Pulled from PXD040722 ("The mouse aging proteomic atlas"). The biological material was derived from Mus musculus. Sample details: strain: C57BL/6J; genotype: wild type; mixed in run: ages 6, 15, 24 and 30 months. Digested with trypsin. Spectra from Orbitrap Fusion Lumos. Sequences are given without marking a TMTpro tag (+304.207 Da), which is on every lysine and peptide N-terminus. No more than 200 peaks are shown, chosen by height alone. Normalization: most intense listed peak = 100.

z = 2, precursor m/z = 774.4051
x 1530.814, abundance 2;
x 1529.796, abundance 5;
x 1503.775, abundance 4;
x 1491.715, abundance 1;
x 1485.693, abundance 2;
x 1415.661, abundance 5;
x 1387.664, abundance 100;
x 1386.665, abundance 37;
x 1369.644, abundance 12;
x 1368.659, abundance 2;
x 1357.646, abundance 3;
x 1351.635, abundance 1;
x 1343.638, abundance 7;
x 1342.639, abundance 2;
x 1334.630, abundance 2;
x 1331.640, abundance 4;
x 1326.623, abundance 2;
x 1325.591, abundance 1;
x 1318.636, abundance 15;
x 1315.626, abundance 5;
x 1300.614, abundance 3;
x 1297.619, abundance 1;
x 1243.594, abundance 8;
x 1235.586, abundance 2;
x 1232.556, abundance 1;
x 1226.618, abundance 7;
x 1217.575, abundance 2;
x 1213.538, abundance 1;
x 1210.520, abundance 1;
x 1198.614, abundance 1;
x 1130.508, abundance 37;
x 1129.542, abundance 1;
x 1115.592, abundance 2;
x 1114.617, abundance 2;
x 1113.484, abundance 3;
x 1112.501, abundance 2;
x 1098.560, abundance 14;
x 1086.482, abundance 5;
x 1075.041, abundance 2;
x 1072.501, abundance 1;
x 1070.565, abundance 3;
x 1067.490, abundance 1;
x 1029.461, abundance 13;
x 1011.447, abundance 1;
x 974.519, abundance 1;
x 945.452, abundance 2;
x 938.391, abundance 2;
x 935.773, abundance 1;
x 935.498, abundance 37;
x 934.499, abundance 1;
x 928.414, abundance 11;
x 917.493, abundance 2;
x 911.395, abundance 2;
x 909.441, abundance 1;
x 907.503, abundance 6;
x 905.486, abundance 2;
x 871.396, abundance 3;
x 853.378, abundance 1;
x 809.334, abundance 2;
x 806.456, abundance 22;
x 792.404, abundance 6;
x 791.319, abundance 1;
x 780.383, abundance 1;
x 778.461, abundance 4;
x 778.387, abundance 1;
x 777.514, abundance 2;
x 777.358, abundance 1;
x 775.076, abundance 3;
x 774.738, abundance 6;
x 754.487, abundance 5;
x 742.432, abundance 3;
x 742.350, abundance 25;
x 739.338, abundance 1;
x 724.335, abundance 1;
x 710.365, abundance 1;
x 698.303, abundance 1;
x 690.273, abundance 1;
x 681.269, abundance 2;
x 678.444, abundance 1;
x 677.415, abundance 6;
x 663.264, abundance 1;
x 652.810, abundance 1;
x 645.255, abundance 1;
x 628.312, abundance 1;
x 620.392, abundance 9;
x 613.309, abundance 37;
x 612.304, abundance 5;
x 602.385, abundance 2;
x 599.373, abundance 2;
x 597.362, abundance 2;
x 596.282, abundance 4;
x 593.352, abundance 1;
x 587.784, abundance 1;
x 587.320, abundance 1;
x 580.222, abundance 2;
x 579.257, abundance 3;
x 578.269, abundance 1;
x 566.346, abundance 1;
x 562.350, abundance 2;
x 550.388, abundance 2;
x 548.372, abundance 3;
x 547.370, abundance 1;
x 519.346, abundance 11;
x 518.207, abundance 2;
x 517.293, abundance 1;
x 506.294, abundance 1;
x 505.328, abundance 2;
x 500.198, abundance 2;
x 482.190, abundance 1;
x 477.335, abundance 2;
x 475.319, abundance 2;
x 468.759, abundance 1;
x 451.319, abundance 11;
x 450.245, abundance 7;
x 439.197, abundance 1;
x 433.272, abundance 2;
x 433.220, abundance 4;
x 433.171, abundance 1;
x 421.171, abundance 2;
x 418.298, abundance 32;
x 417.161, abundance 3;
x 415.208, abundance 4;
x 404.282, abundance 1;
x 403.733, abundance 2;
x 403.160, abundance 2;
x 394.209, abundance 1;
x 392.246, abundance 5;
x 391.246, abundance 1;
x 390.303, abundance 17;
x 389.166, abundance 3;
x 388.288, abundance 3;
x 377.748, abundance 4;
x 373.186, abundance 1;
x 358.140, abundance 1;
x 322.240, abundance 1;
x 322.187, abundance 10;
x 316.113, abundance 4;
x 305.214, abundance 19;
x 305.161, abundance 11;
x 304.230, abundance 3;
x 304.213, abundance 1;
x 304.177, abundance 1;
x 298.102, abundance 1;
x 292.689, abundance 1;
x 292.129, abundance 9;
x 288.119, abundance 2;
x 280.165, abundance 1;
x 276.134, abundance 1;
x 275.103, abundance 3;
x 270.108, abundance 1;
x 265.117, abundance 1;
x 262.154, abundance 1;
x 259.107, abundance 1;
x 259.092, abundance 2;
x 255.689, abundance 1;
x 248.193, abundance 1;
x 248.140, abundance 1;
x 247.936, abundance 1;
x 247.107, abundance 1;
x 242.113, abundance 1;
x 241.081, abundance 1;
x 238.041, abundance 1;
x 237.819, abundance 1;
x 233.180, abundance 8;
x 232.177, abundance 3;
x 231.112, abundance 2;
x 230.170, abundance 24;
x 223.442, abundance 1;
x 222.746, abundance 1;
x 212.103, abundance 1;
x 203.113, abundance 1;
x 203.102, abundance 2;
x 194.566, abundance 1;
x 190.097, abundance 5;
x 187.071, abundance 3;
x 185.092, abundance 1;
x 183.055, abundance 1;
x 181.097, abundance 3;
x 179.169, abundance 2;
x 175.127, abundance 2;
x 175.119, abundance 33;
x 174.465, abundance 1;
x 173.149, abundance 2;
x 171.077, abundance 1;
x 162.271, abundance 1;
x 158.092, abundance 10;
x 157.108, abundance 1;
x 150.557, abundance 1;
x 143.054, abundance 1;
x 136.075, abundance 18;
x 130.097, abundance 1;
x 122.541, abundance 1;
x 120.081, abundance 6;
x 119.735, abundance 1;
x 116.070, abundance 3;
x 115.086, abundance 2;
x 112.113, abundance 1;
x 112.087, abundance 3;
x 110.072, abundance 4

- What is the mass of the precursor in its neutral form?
  Mass (neutral) 1546.796 Da, computed as (m/z − 1.00728) × 2.

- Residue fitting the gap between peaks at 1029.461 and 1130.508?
  They sit 101.047 apart, and that matches threonine (T) (residue mass 101.048).

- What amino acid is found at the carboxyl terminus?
  R, arginine.

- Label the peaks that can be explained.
  175.12 y1, 322.19 y2, 450.25 y3, 613.31 y4, 742.35 y5, 871.40 y6, 928.41 y7, 1029.46 y8, 1130.51 y9, 418.30 b1, 519.35 b2, 620.39 b3, 677.42 b4, 806.46 b5, 935.50 b6, 1098.56 b7, 1226.62 b8, 157.11 y1-18, 158.09 y1-17, 304.18 y2-18, 305.16 y2-17, 433.22 y3-17, 596.28 y4-17, 724.34 y5-18, 853.38 y6-18, 911.40 y7-17, 1011.45 y8-18, 1112.50 y9-18, 1113.48 y9-17, 602.39 b3-18, 917.49 b6-18, 390.30 a1, 778.46 a5, 907.50 a6, 1070.57 a7, 185.09 int TT-18, 187.07 int GE, 203.10 int TT, 241.08 int EE-18, 248.14 int QF-28, 259.09 int EE, 270.11 int TGE-18, 276.13 int QF, 288.12 int TGE, 292.13 int YQ, 298.10 int GEE-18, 316.11 int GEE, 389.17 int TTGE, 403.16 int EYQ-18, 417.16 int TGEE, 421.17 int EYQ, 439.20 int YQF, 112.09 imm R-17, 120.08 imm F, 136.08 imm Y, 305.21 whole tag

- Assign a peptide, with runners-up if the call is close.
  {"LTTGEEYQFR": "firm, 99%"}

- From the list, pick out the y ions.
  y1, y2, y3, y4, y5, y6, y7, y8 and y9.

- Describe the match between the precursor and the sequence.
  theoretical_mz=774.4049; error=+0.3 ppm.

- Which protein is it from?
  Titin (Ttn, A2ASS6), residues 28423 to 28432.

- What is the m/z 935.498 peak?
  That's b6 at m/z 935.498, in other words the first 6 residues (LTTGEE), charge 1+.